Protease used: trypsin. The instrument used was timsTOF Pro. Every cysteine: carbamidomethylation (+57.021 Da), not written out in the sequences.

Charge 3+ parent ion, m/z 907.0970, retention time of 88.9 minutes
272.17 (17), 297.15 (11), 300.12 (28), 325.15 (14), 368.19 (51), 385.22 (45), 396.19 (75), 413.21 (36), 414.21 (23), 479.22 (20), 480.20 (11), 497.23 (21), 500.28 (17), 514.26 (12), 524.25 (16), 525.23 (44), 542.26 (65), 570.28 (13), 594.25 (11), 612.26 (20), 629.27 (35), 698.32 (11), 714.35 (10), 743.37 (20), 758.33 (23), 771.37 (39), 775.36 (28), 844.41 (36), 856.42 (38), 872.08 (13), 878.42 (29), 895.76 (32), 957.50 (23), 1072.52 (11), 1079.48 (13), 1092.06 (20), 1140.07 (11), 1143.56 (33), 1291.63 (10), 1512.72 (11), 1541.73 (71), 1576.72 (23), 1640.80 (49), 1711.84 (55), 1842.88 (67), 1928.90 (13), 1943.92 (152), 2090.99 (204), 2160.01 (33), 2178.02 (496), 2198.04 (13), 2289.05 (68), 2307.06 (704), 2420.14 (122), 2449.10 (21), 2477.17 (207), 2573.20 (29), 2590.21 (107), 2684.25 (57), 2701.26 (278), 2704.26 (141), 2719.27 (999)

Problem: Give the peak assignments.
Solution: y2 +PR = 272.17; y4 +EV = 500.28; y6 +NE = 743.37; y7 +T = 844.41; y8 +L = 957.50; y9 +D = 1072.52; y10 +A = 1143.56; y12^2 +HF = 714.35; y13 +N = 1541.73; y13^2 = 771.37; y14 +V = 1640.80; y15 +A = 1711.84; y15^2 = 856.42; y16 +M = 1842.88; y17 +T = 1943.92; y19 +SF = 2178.02; y20 +E = 2307.06; y21 +L = 2420.14; y22 +G = 2477.17; b5 = 413.21; b6 +E = 542.26; b11 = 1079.48; b15 = 1576.72; y19-18 = 2160.01; y20-18 = 2289.05; y23-18 = 2573.20; b5-17 = 396.19; b6-18 = 524.25; b6-17 = 525.23; b7-17 = 612.26; a5 = 385.22; a6 = 514.26; parent = 2719.27

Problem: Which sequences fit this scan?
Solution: AGNGLESFTMAVNHFADLTNEEVPR (0.99)

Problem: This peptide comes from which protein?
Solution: Cystein proteinase inhibitor protein salarin (A0A8C7UKT1, Oncorhynchus mykiss), residues 72 to 96 (not unique: other genes encoding it, 1).

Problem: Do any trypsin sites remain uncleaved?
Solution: No missed sites.

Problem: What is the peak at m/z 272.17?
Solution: The peak at m/z 272.17 is y2: the last 2 residues (PR), charge 1+.

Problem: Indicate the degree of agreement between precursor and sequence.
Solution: By calculation the m/z is 907.0975, which means an error of -0.6 ppm.